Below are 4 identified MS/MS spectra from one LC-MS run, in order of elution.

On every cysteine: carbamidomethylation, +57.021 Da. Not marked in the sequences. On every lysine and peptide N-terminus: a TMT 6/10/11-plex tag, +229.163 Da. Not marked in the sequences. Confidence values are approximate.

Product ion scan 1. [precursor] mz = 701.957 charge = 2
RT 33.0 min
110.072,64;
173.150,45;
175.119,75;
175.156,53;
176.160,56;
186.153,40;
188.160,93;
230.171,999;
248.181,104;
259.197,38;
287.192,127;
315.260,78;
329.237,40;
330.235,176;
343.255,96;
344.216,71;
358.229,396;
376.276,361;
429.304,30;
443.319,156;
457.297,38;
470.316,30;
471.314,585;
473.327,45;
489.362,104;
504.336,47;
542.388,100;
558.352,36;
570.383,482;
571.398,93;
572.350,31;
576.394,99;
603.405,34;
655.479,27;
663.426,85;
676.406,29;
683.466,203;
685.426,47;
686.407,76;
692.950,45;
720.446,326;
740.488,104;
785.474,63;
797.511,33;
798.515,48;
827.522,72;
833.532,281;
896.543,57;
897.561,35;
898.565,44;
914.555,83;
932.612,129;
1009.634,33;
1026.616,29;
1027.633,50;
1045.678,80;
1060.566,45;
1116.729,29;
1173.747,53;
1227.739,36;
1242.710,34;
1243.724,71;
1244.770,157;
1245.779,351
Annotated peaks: 376.276 [y(1)] | 489.362 [y(2)] | 576.394 [y(3)] | 663.426 [y(4)] | 720.446 [y(5)] | 833.532 [y(6)] | 1045.678 [y(8)] | 1116.729 [y(9)] | 287.192 [b(1)] | 358.229 [b(2)] | 471.314 [b(3)] | 570.383 [b(4)] | 683.466 [b(5)] | 740.488 [b(6)] | 827.522 [b(7)] | 914.555 [b(8)] | 1027.633 [b(9)] | 896.543 [b(8)-H2O] | 1009.634 [b(9)-H2O] | 259.197 [a(1)] | 330.235 [a(2)] | 443.319 [a(3)] | 542.388 [a(4)] | 692.950 [precursor-H2O 2+] | 230.171 [tag ion]
Match: GALVLGSSLK
Posterior probability: 99%
Monoisotopic mass: 1401.8961 Da
Intensity explained: 67%
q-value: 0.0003
Protein match: Glycogenin-1 (GYG1, P46976)
Neutral mass: 1401.899 Da

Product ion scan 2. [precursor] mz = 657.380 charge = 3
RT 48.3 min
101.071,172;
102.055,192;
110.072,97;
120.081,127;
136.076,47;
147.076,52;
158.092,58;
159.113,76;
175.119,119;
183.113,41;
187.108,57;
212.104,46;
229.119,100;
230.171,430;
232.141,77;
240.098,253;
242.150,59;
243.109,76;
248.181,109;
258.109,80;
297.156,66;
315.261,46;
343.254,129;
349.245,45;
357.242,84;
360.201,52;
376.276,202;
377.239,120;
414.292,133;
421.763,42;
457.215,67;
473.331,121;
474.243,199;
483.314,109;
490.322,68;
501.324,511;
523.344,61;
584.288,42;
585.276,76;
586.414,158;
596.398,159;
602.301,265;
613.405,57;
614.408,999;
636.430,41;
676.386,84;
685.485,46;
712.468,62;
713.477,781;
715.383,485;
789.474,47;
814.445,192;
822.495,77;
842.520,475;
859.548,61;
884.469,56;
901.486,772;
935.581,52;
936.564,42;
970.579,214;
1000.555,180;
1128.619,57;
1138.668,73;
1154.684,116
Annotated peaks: 175.119 [y(1)] | 232.141 [y(2)] | 360.201 [y(3)] | 474.243 [y(4)] | 602.301 [y(5)] | 715.383 [y(6)] | 901.486 [y(8)] | 1000.555 [y(9)] | 1128.619 [y(10)] | 343.254 [b(1)] | 414.292 [b(2)] | 501.324 [b(3)] | 614.408 [b(4)] | 713.477 [b(5)] | 842.520 [b(6)] | 970.579 [b(7)] | 158.092 [y(1)-NH3] | 457.215 [y(4)-NH3] | 585.276 [y(5)-NH3] | 483.314 [b(3)-H2O] | 596.398 [b(4)-H2O] | 1138.668 [b(9)-H2O] | 315.261 [a(1)] | 473.331 [a(3)] | 586.414 [a(4)] | 685.485 [a(5)] | 159.113 [internal VS-CO] | 187.108 [internal VS] | 229.119 [internal VE] | 240.098 [internal EQ-H2O] | 242.150 [internal LQ] | 243.109 [internal QN] | 258.109 [internal EQ] | 101.071 [immonium Q] | 102.055 [immonium E] | 230.171 [tag ion]
Match: LASIVEQVSVLQNQGR
Posterior probability: 99%
Monoisotopic mass: 1969.1159 Da
Intensity explained: 79%
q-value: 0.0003
Protein match: Delta-1-pyrroline-5-carboxylate synthase (ALDH18A1, P54886)
Neutral mass: 1969.118 Da

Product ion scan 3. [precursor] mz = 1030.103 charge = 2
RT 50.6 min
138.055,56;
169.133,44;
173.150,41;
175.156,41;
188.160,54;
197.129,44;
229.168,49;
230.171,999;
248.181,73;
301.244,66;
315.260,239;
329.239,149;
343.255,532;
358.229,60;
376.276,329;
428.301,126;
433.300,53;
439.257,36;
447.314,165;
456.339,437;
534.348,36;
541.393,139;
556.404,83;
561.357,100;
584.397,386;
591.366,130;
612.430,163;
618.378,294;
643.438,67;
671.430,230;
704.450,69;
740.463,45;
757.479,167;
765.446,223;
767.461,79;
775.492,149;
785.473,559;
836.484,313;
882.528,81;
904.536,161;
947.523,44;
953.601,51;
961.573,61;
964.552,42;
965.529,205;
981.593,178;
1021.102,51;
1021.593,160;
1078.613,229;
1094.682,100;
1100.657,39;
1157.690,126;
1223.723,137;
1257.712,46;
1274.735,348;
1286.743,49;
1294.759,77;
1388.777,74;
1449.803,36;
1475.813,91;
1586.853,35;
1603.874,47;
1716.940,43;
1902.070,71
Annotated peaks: 376.276 [y(1)] | 447.314 [y(2)] | 561.357 [y(3)] | 618.378 [y(4)] | 765.446 [y(5)] | 836.484 [y(6)] | 965.529 [y(7)] | 1078.613 [y(8)] | 1274.735 [y(10)] | 1388.777 [y(11)] | 1475.813 [y(12)] | 1603.874 [y(13)] | 1716.940 [y(14)] | 343.255 [b(1)] | 456.339 [b(2)] | 584.397 [b(3)] | 671.430 [b(4)] | 785.473 [b(5)] | 882.528 [b(6)] | 981.593 [b(7)] | 1094.682 [b(8)] | 1223.723 [b(9)] | 1294.759 [b(10)] | 947.523 [y(7)-H2O] | 1257.712 [y(10)-NH3] | 1586.853 [y(13)-NH3] | 767.461 [b(5)-H2O] | 315.260 [a(1)] | 556.404 [a(3)] | 643.438 [a(4)] | 757.479 [a(5)] | 953.601 [a(7)] | 1021.102 [precursor-H2O 2+] | 1021.593 [precursor-NH3 2+] | 169.133 [internal PV-CO] | 197.129 [internal PV] | 439.257 [internal PVLE] | 230.171 [tag ion]
Match: LLQSNPVLEAFGNAK
Posterior probability: 99%
Monoisotopic mass: 2058.1879 Da
Intensity explained: 78%
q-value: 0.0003
Neutral mass: 2058.191 Da

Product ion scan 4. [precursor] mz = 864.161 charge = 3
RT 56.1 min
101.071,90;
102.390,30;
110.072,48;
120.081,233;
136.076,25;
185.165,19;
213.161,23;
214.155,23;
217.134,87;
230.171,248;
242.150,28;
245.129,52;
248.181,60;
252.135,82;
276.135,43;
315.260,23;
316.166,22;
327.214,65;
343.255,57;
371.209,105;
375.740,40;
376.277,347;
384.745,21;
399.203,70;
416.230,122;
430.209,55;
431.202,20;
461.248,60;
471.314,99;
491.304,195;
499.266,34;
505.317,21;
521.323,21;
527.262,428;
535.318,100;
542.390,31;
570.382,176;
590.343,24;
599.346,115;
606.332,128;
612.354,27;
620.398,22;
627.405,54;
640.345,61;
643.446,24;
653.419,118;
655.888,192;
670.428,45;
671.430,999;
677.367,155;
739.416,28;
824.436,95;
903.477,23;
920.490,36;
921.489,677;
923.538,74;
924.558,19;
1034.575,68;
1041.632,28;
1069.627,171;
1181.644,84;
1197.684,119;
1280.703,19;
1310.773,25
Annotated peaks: 376.277 [y(1)] | 491.304 [y(2)] | 606.332 [y(3)] | 677.367 [y(4)] | 824.436 [y(5)] | 921.489 [y(6)] | 461.248 [y(6) 2+] | 1034.575 [y(7)] | 1181.644 [y(8)] | 1280.703 [y(9)] | 343.255 [b(1)] | 471.314 [b(2)] | 570.382 [b(3)] | 671.430 [b(4)] | 1069.627 [b(8)] | 1197.684 [b(9)] | 1310.773 [b(10)] | 903.477 [y(6)-H2O] | 653.419 [b(4)-H2O] | 315.260 [a(1)] | 542.390 [a(3)] | 1041.632 [a(8)] | 185.165 [internal LV-CO] | 213.161 [internal LV] | 214.155 [internal QL-CO] | 217.134 [internal PF-CO] | 242.150 [internal QL] | 245.129 [internal PF] | 252.135 [internal PPG] | 276.135 [internal FQ] | 316.166 [internal PFA] | 399.203 [internal PPGF] | 430.209 [internal PGFQ] | 527.262 [internal PPGFQ] | 640.345 [internal PPGFQL] | 101.071 [immonium Q] | 120.081 [immonium F] | 230.171 [tag ion]
Match: IQVTPPGFQLVFLPFADDK
Posterior probability: 99%
Monoisotopic mass: 2589.4612 Da
Intensity explained: 79%
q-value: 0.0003
Protein match: X-ray repair cross-complementing protein 6 (XRCC6, P12956)
Neutral mass: 2589.461 Da

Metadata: Origin (species): Homo sapiens. The sample: run type: fraction series; material: synovial tissue; mixed groups: rheumatoid arthritis pools and osteoarthritis pools; extract: high pH reversed-phase peptide fraction. The enzyme used for digestion was trypsin. Acquisition: HCD on Q Exactive.